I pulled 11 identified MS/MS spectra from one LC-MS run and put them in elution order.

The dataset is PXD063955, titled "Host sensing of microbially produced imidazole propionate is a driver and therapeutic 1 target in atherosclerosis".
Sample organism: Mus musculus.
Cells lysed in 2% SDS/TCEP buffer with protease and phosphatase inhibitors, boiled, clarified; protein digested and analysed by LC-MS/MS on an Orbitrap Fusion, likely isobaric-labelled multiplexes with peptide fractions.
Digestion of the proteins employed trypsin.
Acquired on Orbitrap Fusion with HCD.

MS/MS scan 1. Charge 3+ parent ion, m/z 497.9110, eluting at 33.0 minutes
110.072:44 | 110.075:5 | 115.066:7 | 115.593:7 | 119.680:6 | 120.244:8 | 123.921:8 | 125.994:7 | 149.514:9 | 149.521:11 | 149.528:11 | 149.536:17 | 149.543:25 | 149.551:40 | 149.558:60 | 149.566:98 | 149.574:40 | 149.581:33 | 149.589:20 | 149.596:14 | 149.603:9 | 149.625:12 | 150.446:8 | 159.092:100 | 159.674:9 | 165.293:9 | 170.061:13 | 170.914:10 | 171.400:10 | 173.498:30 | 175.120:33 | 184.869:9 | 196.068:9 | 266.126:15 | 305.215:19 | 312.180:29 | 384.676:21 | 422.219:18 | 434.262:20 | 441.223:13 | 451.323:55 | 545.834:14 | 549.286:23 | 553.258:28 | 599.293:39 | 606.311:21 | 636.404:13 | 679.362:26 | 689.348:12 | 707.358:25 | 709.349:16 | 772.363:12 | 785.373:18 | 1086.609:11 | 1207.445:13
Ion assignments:
175.120,y1 +R
312.180,y2 +H
441.223,y3 +E
599.293,y5 +GT
785.373,y6 +W
434.262,b1 +[TMTpro]-E
549.286,b2 +D
606.311,b3 +G
707.358,b4 +T
384.676,y6-NH3++
689.348,b4-H2O
679.362,a4
110.072,immonium H
159.092,immonium W
305.215,intact tag
Interpretation: [TMTpro]-EDGTWGTEHR, firm

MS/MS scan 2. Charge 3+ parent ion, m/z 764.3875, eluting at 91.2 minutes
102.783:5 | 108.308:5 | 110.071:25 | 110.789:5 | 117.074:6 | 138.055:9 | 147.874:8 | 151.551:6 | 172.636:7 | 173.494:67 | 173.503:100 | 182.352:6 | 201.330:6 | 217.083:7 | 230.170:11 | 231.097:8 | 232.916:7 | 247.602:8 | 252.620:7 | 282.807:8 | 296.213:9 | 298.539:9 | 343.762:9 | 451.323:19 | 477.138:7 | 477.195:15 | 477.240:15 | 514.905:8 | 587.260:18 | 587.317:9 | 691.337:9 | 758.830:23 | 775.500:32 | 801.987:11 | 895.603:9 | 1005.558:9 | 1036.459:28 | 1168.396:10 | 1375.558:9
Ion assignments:
451.323,y1 +K[TMTpro]
775.500,y4 +PNL
1005.558,y6 +DD
691.337,b3 +[TMTpro]-C[Carbamidomethyl]PE
1036.459,b6 +C[Carbamidomethyl]GQ
587.260,b7++ +H
758.830,b10++ +LDD
110.071,immonium H
Interpretation: [TMTpro]-C[Carbamidomethyl]PEC[Carbamidomethyl]GQHLDDPNLK[TMTpro], good

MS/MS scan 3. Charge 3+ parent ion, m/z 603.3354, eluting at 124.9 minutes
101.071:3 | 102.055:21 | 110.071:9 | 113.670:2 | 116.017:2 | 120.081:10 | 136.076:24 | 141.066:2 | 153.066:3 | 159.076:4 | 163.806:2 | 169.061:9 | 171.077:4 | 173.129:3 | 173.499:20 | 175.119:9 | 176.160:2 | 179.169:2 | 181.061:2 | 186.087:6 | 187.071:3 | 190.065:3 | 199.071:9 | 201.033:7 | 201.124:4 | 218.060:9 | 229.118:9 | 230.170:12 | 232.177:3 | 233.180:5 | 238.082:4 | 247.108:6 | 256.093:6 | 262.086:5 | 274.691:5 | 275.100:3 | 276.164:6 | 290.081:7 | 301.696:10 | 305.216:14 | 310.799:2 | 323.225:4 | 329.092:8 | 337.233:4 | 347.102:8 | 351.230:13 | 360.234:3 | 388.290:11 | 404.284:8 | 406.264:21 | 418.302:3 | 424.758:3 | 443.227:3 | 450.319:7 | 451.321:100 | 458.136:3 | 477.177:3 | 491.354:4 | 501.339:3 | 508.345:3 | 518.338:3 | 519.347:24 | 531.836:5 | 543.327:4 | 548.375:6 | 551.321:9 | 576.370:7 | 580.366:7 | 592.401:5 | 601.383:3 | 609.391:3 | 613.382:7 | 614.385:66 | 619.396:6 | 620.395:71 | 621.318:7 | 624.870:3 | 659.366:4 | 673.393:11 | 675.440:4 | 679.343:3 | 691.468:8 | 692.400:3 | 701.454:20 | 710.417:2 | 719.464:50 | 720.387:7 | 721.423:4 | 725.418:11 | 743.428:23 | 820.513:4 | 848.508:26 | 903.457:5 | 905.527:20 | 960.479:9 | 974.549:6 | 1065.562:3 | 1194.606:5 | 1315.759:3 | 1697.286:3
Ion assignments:
451.321,y1 +K[TMTpro]
614.385,y2 +Y
743.428,y3 +E
903.457,y4 +C[Carbamidomethyl]
960.479,y5 +G
406.264,b1 +[TMTpro]-T
519.347,b2 +L
620.395,b3 +T
719.464,b4 +V
848.508,b5 +E
905.527,b6 +G
1065.562,b7 +C[Carbamidomethyl]
1194.606,b8 +E
725.418,y3-H2O
443.227,y4-H2O++
501.339,b2-H2O
701.454,b4-H2O
491.354,a2
592.401,a3
691.468,a4
820.513,a5
159.076,internal EG-CO
169.061,internal EG-H2O
173.129,internal TV-CO
187.071,internal EG
190.065,internal GC[Carbamidomethyl]-CO
201.124,internal TV
218.060,internal GC[Carbamidomethyl]
229.118,internal VE
262.086,internal C[Carbamidomethyl]E-CO
290.081,internal C[Carbamidomethyl]E
329.092,internal EGC[Carbamidomethyl]-H2O
347.102,internal EGC[Carbamidomethyl]
102.055,immonium E
136.076,immonium Y
305.216,intact tag
Interpretation: [TMTpro]-TLTVEGC[Carbamidomethyl]EYK[TMTpro], good

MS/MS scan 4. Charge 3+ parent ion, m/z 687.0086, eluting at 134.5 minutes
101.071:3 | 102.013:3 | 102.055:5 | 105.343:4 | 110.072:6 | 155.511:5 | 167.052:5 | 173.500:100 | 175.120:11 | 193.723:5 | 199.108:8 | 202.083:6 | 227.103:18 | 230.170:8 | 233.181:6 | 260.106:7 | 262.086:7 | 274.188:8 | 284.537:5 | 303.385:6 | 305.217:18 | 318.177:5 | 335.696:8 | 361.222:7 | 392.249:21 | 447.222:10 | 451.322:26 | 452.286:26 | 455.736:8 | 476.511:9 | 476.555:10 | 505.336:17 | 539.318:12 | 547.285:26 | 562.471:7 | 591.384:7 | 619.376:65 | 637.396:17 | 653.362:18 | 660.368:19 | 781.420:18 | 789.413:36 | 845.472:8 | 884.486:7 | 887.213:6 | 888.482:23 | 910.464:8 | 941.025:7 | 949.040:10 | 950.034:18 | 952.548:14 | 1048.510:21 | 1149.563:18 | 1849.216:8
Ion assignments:
175.120,y1 +R
274.188,y2 +V
361.222,y3 +S
547.285,y5 +GE
660.368,y6 +I
789.413,y7 +E
888.482,y8 +V
1048.510,y9 +C[Carbamidomethyl]
1149.563,y10 +T
452.286,b1 +[TMTpro]-F
539.318,b2 +S
653.362,b3 +N
781.420,b4 +Q
910.464,b5 +E
101.071,immonium Q
102.055,immonium E
305.217,intact tag
Interpretation: [TMTpro]-FSNQETC[Carbamidomethyl]VEIGESVR, firm

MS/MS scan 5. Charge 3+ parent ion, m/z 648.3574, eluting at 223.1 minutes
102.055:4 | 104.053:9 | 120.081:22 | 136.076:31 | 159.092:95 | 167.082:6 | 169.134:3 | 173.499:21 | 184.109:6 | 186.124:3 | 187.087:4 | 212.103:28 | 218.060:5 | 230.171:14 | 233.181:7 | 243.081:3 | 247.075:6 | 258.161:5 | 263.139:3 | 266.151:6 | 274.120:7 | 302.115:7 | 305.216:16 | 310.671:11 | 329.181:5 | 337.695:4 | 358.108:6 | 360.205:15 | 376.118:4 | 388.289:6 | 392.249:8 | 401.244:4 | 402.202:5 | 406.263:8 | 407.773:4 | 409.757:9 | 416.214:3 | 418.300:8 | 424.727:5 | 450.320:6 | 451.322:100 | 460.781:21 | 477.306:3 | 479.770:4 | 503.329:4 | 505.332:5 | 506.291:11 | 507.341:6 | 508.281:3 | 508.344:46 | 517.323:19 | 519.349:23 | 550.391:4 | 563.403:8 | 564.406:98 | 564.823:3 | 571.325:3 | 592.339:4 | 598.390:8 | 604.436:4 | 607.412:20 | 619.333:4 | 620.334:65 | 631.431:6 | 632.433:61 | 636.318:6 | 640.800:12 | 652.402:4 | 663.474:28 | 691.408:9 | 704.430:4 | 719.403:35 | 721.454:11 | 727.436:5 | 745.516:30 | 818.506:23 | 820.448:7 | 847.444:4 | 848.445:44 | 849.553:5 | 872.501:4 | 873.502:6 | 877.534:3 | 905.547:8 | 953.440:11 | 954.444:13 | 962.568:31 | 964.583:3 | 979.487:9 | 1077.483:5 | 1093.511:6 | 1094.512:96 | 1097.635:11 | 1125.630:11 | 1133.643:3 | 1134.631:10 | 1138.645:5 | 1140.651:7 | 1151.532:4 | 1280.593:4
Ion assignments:
451.322,y1 +K[TMTpro]
564.406,y2 +L
663.474,y3 +V
849.553,y4 +W
964.583,y5 +D
392.249,b1 +[TMTpro]-S
506.291,b2 +N
620.334,b3 +N
719.403,b4 +V
848.445,b5 +E
979.487,b6 +M
1094.512,b7 +D
1280.593,b8 +W
1077.483,b7-NH3
592.339,a3
691.408,a4
820.448,a5
247.075,internal MD
274.120,internal DW-CO
302.115,internal DW
358.108,internal EMD-H2O
376.118,internal EMD
102.055,immonium E
104.053,immonium M
159.092,immonium W
305.216,intact tag
Interpretation: [TMTpro]-SNNVEMDWVLK[TMTpro], firm

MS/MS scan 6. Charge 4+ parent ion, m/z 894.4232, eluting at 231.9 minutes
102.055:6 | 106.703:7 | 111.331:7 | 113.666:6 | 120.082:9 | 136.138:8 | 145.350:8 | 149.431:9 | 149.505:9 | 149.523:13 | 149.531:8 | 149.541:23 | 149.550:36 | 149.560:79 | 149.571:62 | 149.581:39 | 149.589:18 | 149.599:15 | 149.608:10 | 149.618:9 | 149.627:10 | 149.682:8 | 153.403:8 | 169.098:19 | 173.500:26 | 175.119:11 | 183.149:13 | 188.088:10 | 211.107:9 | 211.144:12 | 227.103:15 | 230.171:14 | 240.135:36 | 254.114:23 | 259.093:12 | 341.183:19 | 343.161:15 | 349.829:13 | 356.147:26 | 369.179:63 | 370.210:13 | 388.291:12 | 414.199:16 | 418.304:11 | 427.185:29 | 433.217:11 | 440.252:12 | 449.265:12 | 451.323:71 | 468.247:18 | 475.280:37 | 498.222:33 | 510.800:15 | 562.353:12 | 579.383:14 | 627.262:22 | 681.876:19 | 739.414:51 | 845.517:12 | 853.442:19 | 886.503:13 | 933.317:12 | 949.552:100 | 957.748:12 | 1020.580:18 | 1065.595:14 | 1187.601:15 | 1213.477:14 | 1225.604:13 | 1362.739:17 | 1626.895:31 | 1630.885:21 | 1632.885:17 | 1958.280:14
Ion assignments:
451.323,y1 +K[TMTpro]
579.383,y2 +Q
739.414,y3 +C[Carbamidomethyl]
370.210,y3++
949.552,y5 +PL
475.280,y5++
1020.580,y6 +A
510.800,y6++
1362.739,y10
681.876,y10++
259.093,b2 +[Acetyl]-SE
356.147,b3 +P
427.185,b4 +A
498.222,b5 +A
627.262,b6 +E
562.353,y2-NH3
102.055,a1
240.135,internal PAA
343.161,internal PSSA
369.179,internal EPAA
414.199,internal PSSAA
468.247,internal PAAEV
Interpretation: [Acetyl]-SEPAAEVPEPMEDC[Carbamidomethyl]GQDASAVPSSAAPLC[Carbamidomethyl]QK[TMTpro], good

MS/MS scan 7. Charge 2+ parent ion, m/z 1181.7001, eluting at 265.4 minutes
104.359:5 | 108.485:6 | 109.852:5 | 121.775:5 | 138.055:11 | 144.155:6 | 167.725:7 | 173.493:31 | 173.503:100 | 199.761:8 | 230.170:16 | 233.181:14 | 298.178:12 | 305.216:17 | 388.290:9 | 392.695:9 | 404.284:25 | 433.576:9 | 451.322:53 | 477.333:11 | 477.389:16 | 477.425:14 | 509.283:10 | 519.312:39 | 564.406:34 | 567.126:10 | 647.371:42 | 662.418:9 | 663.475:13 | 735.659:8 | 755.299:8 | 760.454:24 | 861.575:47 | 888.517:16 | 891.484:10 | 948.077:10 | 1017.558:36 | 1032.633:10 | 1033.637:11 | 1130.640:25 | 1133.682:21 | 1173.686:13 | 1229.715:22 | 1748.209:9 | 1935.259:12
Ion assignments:
451.322,y1 +K[TMTpro]
564.406,y2 +I
663.475,y3 +V
861.575,y5 +PT
1032.633,y7 +GN
1133.682,y8 +T
404.284,b1 +[TMTpro]-V
519.312,b2 +D
647.371,b3 +Q
760.454,b4 +I
888.517,b5 +Q
1017.558,b6 +E
1130.640,b7 +I
1229.715,b8 +V
298.178,internal PTV
305.216,intact tag
1033.637,y7 isotope
Interpretation: [TMTpro]-VDQIQEIVTGNPTVIK[TMTpro], firm

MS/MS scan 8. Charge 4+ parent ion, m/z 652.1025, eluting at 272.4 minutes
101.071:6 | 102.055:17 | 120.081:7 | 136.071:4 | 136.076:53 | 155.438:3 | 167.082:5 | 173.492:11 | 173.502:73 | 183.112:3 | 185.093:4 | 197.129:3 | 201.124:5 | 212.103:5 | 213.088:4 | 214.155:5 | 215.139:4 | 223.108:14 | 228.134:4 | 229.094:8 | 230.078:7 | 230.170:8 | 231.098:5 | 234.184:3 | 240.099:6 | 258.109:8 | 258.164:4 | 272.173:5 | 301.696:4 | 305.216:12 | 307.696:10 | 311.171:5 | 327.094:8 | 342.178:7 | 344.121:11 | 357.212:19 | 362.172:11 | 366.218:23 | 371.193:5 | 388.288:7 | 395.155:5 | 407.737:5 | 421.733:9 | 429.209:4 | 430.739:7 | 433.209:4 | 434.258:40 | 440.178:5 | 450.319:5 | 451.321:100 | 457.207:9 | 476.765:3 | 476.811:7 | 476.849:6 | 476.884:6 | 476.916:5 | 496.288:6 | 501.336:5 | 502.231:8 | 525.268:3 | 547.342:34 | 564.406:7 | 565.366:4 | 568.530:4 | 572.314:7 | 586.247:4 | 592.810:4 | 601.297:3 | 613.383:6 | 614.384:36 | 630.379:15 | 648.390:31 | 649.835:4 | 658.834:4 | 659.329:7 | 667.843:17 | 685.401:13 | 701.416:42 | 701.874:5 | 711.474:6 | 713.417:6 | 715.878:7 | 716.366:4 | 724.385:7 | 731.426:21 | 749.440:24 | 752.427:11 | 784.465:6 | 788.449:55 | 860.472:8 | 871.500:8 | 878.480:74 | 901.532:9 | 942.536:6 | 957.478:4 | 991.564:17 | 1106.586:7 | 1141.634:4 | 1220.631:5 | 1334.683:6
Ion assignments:
451.321,y1 +K[TMTpro]
614.384,y2 +Y
307.696,y2++
701.416,y3 +S
788.449,y4 +S
901.532,y5 +I
434.258,b1 +[TMTpro]-E
547.342,b2 +L
648.390,b3 +T
749.440,b4 +T
878.480,b5 +E
991.564,b6 +I
1106.586,b7 +D
1220.631,b8 +N
1334.683,b9 +N
630.379,b3-H2O
731.426,b4-H2O
860.472,b5-H2O
183.112,internal IS-H2O
197.129,internal LT-H2O
201.124,internal IS
213.088,internal TE-H2O
215.139,internal LT
228.134,internal NI
229.094,internal NN
230.078,internal DN
231.098,internal TE
240.099,internal EQ-H2O
258.109,internal EQ
342.178,internal NNI
344.121,internal DNN
371.193,internal IEQ
457.207,internal IDNN
101.071,immonium Q
102.055,immonium E
136.076,immonium Y
305.216,intact tag
Interpretation: [TMTpro]-ELTTEIDNNIEQISSYK[TMTpro], firm

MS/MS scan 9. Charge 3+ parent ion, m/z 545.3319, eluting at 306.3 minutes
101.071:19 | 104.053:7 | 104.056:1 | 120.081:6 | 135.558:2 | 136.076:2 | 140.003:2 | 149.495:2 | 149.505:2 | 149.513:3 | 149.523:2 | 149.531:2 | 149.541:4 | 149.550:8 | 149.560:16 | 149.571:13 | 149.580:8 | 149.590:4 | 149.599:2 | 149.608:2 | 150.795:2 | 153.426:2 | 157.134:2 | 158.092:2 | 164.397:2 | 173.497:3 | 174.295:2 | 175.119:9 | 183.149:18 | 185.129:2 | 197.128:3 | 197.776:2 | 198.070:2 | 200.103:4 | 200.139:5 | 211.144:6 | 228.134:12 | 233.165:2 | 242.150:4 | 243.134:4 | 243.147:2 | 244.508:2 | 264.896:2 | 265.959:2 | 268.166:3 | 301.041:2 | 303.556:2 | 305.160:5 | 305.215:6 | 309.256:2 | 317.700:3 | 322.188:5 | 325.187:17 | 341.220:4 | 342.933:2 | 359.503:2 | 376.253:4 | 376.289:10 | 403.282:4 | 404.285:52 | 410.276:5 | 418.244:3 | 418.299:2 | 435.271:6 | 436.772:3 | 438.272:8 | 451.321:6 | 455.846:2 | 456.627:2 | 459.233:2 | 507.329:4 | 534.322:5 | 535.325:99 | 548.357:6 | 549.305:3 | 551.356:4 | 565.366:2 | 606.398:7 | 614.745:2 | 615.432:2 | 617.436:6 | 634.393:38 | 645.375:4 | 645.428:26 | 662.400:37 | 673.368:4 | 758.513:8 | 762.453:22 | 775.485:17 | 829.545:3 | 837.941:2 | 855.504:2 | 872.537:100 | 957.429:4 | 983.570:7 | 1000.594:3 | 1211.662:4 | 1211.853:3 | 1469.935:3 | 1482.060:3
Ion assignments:
175.119,y1 +R
322.188,y2 +F
435.271,y3 +I
548.357,y4 +L
662.400,y5 +N
775.485,y6 +I
872.537,y7 +P
436.772,y7++
1000.594,y8 +Q
404.285,b1 +[TMTpro]-V
535.325,b2 +M
634.393,b3 +V
762.453,b4 +Q
158.092,y1-NH3
305.160,y2-NH3
418.244,y3-NH3
645.375,y5-NH3
855.504,y7-NH3
983.570,y8-NH3
376.289,a1
507.329,a2
606.398,a3
183.149,internal PI-CO
200.139,internal VQ-CO
211.144,internal PI
228.134,internal VQ
325.187,internal VQP
341.220,internal INL
438.272,internal VQPI
551.356,internal PINLI
101.071,immonium Q
104.053,immonium M
120.081,immonium F
305.215,intact tag
Interpretation: [TMTpro]-VMVQPINLIFR, firm

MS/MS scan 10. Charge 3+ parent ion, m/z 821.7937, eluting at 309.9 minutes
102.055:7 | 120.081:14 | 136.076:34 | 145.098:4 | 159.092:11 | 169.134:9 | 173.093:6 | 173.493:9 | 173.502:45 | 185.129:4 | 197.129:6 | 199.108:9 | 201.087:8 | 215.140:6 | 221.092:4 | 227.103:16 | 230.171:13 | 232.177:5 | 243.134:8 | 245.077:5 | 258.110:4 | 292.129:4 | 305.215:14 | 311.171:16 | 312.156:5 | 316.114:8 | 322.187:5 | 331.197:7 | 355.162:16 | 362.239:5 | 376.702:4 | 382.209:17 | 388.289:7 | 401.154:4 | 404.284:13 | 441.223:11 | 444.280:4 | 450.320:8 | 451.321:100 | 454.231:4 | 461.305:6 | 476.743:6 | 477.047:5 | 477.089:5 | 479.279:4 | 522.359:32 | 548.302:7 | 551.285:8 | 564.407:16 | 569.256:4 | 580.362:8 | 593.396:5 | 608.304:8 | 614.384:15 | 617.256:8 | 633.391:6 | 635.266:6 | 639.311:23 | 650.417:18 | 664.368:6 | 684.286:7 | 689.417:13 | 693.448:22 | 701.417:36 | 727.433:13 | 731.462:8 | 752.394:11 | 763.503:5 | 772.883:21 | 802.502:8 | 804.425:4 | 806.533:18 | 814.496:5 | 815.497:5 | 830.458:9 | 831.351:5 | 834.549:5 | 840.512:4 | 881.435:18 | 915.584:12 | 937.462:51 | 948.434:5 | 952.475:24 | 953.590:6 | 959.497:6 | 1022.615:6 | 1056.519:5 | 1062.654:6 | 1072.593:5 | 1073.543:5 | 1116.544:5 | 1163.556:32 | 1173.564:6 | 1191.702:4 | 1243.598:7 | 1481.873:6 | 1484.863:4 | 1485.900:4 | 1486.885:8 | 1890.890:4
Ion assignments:
451.321,y1 +K[TMTpro]
564.407,y2 +I
693.448,y3 +E
806.533,y4 +L
551.285,b2 +[TMTpro]-MD
664.368,b3 +I
937.462,b6 +SAD
1163.556,b8 +PE
804.425,b5-H2O
311.171,internal PVN
382.209,internal PVNA
608.304,internal PEPVNA
102.055,immonium E
305.215,intact tag
Interpretation: [TMTpro]-MDISADPEPVNALLEIK[TMTpro], firm
Probable second peptide in the scan: [TMTpro]-GVIDLIFEK[TMTpro], 2+, precursor 821.51. Ions: b2 461.305, y2 580.362, b4 689.417, y3 727.433, b5 802.502, y4 840.512, b6 915.584, b7 1062.654, b8 1191.702

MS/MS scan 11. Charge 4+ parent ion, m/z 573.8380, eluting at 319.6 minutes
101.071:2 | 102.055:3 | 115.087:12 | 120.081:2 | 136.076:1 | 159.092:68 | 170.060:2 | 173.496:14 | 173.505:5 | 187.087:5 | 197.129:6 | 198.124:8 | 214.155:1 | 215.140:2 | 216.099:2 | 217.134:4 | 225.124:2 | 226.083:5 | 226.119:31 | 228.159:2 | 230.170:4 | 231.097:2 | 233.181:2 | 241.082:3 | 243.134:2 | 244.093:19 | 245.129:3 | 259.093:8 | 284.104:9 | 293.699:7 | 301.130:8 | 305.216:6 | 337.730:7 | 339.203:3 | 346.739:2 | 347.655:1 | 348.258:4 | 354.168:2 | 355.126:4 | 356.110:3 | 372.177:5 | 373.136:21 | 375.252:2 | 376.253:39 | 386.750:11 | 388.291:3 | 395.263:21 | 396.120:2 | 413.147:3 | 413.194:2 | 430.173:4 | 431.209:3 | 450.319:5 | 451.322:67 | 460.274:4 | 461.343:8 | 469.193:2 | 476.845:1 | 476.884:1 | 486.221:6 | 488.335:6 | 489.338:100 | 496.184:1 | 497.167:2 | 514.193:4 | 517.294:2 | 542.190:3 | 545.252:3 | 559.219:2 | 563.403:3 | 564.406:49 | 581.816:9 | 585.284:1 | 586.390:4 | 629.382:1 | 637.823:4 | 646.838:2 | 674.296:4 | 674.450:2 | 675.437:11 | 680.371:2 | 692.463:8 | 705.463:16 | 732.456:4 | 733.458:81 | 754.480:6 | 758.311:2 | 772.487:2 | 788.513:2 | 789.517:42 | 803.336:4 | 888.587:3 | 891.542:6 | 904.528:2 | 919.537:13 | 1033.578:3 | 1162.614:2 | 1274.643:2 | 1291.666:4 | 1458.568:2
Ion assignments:
451.322,y1 +K[TMTpro]
564.406,y2 +I
692.463,y3 +Q
346.739,y3++
789.517,y4 +P
395.263,y4++
888.587,y5 +V
376.253,b1 +[TMTpro]-A
489.338,b2 +L
586.390,b3 +P
733.458,b4 +F
919.537,b5 +W
1033.578,b6 +N
1162.614,b7 +E
1291.666,b8 +E
674.450,y3-H2O
675.437,y3-NH3
772.487,y4-NH3
386.750,y4-NH3++
1274.643,b8-NH3
348.258,a1
461.343,a2
705.463,a4
891.542,a5
197.129,internal VP
198.124,internal PQ-CO
215.140,internal EI-CO
216.099,internal NE-CO
217.134,internal PF-CO
225.124,internal EI-H2O
226.083,internal NE-H2O
226.119,internal PQ
231.097,internal EE-CO
241.082,internal EE-H2O
243.134,internal EI
244.093,internal NE
245.129,internal PF
259.093,internal EE
301.130,internal WN
339.203,internal PQI
354.168,internal EEI-H2O
355.126,internal NEE-H2O
372.177,internal EEI
373.136,internal NEE
430.173,internal WNE
431.209,internal PFW
486.221,internal NEEI
545.252,internal PFWN
559.219,internal WNEE
674.296,internal PFWNE
803.336,internal PFWNEE
101.071,immonium Q
102.055,immonium E
120.081,immonium F
159.092,immonium W
305.216,intact tag
Interpretation: [TMTpro]-ALPFWNEEIVPQIK[TMTpro], firm